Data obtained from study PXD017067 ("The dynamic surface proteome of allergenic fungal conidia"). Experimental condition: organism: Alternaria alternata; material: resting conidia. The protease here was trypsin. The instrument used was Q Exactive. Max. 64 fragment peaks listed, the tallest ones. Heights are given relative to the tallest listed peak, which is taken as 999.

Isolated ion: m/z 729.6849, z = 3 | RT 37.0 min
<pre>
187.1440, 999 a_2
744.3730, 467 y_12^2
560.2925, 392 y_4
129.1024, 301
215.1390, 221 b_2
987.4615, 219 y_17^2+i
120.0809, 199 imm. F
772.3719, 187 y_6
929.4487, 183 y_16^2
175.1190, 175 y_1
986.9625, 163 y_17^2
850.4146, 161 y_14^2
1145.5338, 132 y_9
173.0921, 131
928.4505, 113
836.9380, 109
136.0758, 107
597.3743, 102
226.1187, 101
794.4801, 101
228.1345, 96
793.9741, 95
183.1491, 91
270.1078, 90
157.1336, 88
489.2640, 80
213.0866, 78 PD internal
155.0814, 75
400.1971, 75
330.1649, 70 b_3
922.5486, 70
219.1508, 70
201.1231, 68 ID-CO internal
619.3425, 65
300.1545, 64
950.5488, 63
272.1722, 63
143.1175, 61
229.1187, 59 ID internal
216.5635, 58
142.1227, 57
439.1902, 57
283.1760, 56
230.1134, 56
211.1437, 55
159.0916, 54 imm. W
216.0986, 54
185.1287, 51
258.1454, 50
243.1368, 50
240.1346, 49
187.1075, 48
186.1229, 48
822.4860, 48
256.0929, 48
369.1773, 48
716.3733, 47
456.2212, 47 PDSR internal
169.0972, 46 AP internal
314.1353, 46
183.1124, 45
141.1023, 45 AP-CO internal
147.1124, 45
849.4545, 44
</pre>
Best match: TIDSAPDSRVPFEPDAWQR [99%]
Modified residues: none | Mass error: -2.9 ppm | Explained intensity: 55% | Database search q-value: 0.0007 | Neutral mass: 2186.033 Da | Order not shown by the fragments: T1-I2, S4-A5, P6-D7, S8-V10, P11-E13, P14-D15, A16-Q18